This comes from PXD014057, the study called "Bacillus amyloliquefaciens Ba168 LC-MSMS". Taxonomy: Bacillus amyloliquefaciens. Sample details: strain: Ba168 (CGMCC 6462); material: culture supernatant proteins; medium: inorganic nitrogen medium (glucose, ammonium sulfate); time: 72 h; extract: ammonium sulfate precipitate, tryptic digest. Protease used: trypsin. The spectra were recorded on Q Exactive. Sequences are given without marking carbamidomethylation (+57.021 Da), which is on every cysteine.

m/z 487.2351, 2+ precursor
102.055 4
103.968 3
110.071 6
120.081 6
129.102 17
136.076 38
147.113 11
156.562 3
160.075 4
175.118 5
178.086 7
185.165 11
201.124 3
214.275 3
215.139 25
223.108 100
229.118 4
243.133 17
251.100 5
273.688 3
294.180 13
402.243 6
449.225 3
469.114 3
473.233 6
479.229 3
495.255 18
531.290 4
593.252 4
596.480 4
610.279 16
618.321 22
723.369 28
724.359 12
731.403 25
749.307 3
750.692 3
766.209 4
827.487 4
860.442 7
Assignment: SYLDSNFK
Confidence in the match: 99%
Modified residues: none
Error: +0.4 ppm
Cleavages seen: 5 of 7
Measured neutral mass: 972.456 Da
Order not shown by the fragments: S1-Y2, S5-N6
Fragment annotation:
102.055 4 none
103.968 3 none
110.071 6 none
120.081 6 imm. F
129.102 17 y1-H2O
136.076 38 imm. Y
147.113 11 y1
156.562 3 none
160.075 4 none
175.118 5 none
178.086 7 none
185.165 11 none
201.124 3 internal LD-CO
214.275 3 none
215.139 25 none
223.108 100 a2
229.118 4 internal LD
243.133 17 none
251.100 5 b2
273.688 3 none
294.180 13 y2
402.243 6 none
449.225 3 none
469.114 3 none
473.233 6 none
479.229 3 none
495.255 18 y4
531.290 4 none
593.252 4 y5-NH3
596.480 4 none
610.279 16 y5
618.321 22 none
723.369 28 y6
724.359 12 none
731.403 25 none
749.307 3 none
750.692 3 none
766.209 4 none
827.487 4 none
860.442 7 none